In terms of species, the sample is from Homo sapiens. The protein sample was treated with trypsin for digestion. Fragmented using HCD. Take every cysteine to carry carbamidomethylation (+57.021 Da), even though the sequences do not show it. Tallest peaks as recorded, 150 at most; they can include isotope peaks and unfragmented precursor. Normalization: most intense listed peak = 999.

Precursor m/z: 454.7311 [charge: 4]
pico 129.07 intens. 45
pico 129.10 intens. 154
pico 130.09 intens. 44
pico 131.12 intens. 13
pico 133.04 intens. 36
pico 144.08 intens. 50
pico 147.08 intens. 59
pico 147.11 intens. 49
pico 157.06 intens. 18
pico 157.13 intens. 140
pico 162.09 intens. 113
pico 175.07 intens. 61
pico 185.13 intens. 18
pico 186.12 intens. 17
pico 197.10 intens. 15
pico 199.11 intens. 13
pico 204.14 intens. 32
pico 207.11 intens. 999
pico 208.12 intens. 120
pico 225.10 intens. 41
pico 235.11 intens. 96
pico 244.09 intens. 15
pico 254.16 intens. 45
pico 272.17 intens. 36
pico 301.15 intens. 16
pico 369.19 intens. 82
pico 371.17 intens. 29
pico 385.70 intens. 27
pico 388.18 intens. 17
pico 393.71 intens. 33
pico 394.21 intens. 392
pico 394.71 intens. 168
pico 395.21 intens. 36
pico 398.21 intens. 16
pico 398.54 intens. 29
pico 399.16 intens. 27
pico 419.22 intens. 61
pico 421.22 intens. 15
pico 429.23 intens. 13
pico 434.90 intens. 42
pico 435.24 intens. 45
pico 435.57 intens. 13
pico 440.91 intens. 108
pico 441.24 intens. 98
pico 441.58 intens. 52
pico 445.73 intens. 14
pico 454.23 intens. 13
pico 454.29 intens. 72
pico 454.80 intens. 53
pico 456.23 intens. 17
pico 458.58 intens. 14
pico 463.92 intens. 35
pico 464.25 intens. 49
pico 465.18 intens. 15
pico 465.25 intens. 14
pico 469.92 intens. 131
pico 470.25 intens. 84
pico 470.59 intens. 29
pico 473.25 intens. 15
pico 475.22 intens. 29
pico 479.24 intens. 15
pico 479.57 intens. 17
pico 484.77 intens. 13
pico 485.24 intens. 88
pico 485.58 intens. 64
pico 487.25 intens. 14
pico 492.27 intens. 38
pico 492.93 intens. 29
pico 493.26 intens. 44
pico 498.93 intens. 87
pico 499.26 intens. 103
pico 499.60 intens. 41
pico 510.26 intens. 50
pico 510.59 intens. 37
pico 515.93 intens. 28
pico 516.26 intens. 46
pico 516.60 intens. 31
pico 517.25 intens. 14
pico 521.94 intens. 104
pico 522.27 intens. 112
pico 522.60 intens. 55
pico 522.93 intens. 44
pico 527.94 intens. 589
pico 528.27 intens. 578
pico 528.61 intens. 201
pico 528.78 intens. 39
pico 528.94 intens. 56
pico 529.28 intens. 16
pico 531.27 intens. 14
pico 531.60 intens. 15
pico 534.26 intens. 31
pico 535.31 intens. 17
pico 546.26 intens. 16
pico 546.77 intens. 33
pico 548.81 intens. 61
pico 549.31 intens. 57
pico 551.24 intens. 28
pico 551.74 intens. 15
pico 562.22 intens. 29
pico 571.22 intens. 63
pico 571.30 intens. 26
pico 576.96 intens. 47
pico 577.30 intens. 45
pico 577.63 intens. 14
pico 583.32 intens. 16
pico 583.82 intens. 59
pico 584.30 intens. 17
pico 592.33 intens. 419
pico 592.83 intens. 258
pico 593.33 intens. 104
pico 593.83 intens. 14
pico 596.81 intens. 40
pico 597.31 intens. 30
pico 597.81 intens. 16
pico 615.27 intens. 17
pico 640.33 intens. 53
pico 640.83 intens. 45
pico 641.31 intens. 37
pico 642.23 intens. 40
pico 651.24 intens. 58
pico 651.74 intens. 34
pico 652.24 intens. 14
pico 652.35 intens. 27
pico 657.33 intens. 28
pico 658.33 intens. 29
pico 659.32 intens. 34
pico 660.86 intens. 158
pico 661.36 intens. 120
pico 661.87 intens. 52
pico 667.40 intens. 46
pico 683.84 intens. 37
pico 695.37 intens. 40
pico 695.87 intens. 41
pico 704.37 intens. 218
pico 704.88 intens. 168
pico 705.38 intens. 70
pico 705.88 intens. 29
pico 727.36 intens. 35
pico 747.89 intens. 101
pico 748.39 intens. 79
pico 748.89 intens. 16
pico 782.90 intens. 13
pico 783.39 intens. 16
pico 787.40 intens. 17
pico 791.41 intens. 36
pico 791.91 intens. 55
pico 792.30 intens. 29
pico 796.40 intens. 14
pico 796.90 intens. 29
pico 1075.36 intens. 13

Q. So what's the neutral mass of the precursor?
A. 1814.895 Da. Working: subtract the proton mass 1.00728 from the m/z, then multiply by 4.

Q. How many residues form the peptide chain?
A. Its length is 15 residues.

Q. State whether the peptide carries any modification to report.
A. The answer is no.

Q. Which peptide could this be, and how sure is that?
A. SFSSSHSLCRHNRIK
Reliability: near certain, 99%

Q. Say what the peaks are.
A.
147.11 y1+
667.40 y5+
492.27 y7++
548.81 y8++
592.33 y9++
660.86 y10++
440.91 y10+++
704.37 y11++
469.92 y11+++
747.89 y12++
498.93 y12+++
791.41 y13++
527.94 y13+++
576.96 y14+++
235.11 b2+
129.10 y1-H2O+
130.09 y1-NH3+
583.32 y9-H2O++
583.82 y9-NH3++
652.35 y10-NH3++
695.37 y11-H2O++
782.90 y13-NH3++
207.11 a2+
147.08 internal SS-CO
157.06 internal SS-H2O
175.07 internal SS
197.10 internal SH-CO
225.10 internal SH
399.16 internal SSSH
517.25 internal SLCR
133.04 imm C(cam)
208.12 a2+ isotope
441.24 y10+++ isotope
441.58 y10+++ 2nd isotope
470.25 y11+++ isotope
470.59 y11+++ 2nd isotope
499.26 y12+++ isotope
499.60 y12+++ 2nd isotope
528.27 y13+++ isotope
528.61 y13+++ 2nd isotope
528.94 y13+++ 3rd isotope
549.31 y8++ isotope
577.30 y14+++ isotope
577.63 y14+++ 2nd isotope
592.83 y9++ isotope
593.33 y9++ 2nd isotope
593.83 y9++ 3rd isotope
661.36 y10++ isotope
661.87 y10++ 2nd isotope
695.87 y11-H2O++ isotope
704.88 y11++ isotope
705.38 y11++ 2nd isotope
705.88 y11++ 3rd isotope
748.39 y12++ isotope
748.89 y12++ 2nd isotope
791.91 y13++ isotope

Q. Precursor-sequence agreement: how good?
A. The computed m/z is 454.7312; the error is therefore -0.3 ppm.

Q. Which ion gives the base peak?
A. Ion a2+ is the peak at m/z 207.11: the first 2 residues (SF), charge 1+, minus CO.